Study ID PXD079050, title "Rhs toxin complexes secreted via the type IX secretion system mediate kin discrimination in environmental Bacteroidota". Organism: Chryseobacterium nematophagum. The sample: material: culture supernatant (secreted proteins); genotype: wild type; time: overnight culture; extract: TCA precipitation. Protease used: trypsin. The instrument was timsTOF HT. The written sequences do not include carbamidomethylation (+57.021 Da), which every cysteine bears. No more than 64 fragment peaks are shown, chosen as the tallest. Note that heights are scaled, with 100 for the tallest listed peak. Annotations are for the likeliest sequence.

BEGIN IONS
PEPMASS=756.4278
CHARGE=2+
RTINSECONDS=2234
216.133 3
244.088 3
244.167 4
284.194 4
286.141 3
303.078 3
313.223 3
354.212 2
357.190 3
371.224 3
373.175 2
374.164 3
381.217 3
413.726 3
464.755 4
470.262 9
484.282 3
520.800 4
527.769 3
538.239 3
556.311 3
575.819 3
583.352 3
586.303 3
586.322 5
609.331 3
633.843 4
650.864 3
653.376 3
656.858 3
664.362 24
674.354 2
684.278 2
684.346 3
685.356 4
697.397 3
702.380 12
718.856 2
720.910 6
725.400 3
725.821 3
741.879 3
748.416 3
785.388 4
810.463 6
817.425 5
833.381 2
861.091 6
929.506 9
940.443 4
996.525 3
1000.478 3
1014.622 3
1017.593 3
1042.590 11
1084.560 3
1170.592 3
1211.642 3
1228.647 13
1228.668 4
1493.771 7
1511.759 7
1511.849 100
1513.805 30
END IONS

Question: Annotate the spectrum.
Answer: y2 +PK 244.167 | y6 702.380 | y8 +NI 929.506 | y9 +L 1042.590 | y10++ +E 586.322 | y11 +G 1228.647 | y12++ +V 664.362 | y13++ +L 720.910 | b3 +ALV 284.194 | b5 +GE 470.262 | b6 +L 583.352 | b7 +N 697.397 | b8 +I 810.463 | y6-NH3 685.356 | y11-NH3 1211.642 | b13-H2O++ 674.354 | precursor 1511.849 | VGE internal 286.141

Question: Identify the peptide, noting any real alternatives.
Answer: {"ALVGELNINESKPK": "very high"}

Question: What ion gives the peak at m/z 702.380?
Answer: m/z 702.380 is due to y6, that is, the last 6 residues (NESKPK), charge 1+.

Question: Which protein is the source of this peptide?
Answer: MACPF domain-containing protein (D1632_02700, A0A3M7LDU7), residues 271 to 284 (shared; other genes: 1).

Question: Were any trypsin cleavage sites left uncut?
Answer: No, none.